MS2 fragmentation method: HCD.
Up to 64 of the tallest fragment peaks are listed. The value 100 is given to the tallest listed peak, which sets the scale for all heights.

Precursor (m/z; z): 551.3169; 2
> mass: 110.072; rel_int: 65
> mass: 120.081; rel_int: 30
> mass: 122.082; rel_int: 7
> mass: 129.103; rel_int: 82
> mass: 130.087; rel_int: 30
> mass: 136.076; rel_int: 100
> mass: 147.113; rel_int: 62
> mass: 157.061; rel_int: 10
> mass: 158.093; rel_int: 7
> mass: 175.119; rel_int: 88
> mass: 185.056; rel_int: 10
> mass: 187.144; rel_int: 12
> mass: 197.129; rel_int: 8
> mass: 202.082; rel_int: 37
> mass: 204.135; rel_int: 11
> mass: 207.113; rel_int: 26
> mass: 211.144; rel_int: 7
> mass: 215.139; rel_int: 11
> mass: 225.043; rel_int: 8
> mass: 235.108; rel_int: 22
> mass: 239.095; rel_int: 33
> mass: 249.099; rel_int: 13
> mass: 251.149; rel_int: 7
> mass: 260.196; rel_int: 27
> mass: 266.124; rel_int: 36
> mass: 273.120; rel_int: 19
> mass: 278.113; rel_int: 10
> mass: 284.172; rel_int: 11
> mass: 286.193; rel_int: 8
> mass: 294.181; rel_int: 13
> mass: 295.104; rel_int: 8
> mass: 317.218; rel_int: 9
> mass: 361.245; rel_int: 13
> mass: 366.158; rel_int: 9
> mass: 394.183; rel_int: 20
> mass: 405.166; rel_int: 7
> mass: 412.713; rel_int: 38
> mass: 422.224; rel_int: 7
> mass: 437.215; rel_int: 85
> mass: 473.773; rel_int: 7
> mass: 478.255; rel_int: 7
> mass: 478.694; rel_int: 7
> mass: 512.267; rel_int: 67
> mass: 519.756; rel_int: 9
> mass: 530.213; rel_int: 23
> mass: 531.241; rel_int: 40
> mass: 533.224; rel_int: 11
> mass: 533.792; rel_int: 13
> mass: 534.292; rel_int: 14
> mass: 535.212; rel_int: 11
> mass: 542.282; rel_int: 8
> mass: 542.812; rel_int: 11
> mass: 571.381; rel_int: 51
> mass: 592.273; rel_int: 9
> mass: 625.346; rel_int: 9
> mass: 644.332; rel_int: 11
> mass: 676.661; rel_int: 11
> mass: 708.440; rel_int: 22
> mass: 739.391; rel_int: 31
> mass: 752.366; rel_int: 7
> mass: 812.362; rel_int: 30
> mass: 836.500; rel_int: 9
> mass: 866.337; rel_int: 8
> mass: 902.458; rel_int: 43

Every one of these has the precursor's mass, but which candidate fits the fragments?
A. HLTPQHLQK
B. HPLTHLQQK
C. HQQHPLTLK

Select C (HQQHPLTLK).

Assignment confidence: very likely
Assignments: 147.11: y1+ +K, 260.20: y2+ +L, 361.25: y3+ +T, 571.38: y5+ +PL, 286.19: y5++, 708.44: y6+ +H, 836.50: y7+ +Q, 266.12: b2+ +HQ, 394.18: b3+ +Q, 531.24: b4+ +H, 478.26: b8++, 129.10: y1-H2O+, 130.09: y1-NH3+, 473.77: y8-H2O++, 249.10: b2-NH3+, 412.71: b7-H2O++, 110.07: immonium H